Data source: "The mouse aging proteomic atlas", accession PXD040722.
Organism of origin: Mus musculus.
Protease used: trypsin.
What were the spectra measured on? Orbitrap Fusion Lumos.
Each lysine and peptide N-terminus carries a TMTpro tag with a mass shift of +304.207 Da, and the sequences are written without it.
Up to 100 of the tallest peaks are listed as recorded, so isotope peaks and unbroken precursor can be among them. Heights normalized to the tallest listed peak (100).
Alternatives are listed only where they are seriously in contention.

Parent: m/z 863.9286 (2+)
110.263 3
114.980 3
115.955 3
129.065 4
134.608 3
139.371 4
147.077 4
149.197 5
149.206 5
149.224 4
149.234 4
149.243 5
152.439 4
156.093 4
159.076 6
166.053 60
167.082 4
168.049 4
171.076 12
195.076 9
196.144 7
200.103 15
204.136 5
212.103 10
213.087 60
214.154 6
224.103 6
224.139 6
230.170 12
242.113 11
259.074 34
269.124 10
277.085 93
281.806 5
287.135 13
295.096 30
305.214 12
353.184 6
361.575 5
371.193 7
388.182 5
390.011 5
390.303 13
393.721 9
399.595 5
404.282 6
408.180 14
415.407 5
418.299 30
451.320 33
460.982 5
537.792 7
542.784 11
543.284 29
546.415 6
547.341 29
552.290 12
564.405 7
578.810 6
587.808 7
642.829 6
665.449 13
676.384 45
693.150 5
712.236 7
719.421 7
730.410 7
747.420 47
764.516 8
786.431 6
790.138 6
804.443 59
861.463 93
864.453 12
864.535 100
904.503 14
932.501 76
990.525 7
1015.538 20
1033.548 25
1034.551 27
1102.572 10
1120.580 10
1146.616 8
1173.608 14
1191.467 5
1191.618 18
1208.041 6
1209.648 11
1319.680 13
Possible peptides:
1. LEEAGGATSAQIEM(+15.99): 99%
Mods: oxidation on M14 | Monoisotopic mass: 1725.8416 Da | Precursor mass error: +0.6 ppm | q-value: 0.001 | Cleavage: one end was not made by the enzyme
Peak annotations:
  166.05 y1
  295.10 y2
  408.18 y3
  418.30 b1
  547.34 b2
  676.38 b3
  747.42 b4
  804.44 b5
  861.46 b6
  932.50 b7
  1033.55 b8
  1120.58 b9
  1191.62 b10
  1319.68 b11
  277.09 y2-H2O
  786.43 b5-H2O
  1015.54 b8-H2O
  1102.57 b9-H2O
  1173.61 b10-H2O
  390.30 a1
  904.50 a7
  129.07 internal-AG
  159.08 internal-SA
  200.10 internal-AQ
  269.12 internal-SAQ-H2O
  287.14 internal-SAQ
  353.18 internal-QIE-H2O
  371.19 internal-QIE
  388.18 internal-TSAQ
  305.21 cleaved tag
  1034.55 b8 iso1